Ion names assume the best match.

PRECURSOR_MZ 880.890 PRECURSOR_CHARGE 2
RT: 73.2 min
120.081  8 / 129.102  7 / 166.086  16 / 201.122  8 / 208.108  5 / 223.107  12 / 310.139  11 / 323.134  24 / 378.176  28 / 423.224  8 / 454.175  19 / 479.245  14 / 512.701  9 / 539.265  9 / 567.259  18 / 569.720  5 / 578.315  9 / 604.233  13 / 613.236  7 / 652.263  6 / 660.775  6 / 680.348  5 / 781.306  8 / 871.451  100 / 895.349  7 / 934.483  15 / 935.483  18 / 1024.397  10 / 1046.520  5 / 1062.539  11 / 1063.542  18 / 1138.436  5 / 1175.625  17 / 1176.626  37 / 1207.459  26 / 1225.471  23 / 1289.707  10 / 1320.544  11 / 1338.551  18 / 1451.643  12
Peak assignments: b11-H2O at 1207.459, b11 at 1225.471, b12 at 1338.551, y1 at 166.086, b11-H2O^2 at 604.233, b13 at 1451.643, y2 at 223.107, y3 at 310.139, b12-H2O at 1320.544, b8 at 1024.397, b8^2 at 512.701, y4 at 423.224, immonium F at 120.081, b6 at 781.306, b11^2 at 613.236, b7 at 895.349, b5 at 652.263, b12-H2O^2 at 660.775, b10^2 at 569.720, b10 at 1138.436
Candidate: HQQEEENEGGSILSGF (confidence 99%)
Calculated mass: 1759.7649 Da
Explained intensity: 37%
Backbone bonds with an ion: 10 of 15
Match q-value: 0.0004
Cleavage: one end was not made by the enzyme
Stretches of unproven order: H1-E5

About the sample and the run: Recorded for this sample: material: tempeh; extract: SDS lysate, S-Trap tryptic peptides. Protein digestion was performed with trypsin. Note that the data were acquired on Orbitrap Exploris 480 with HCD fragmentation.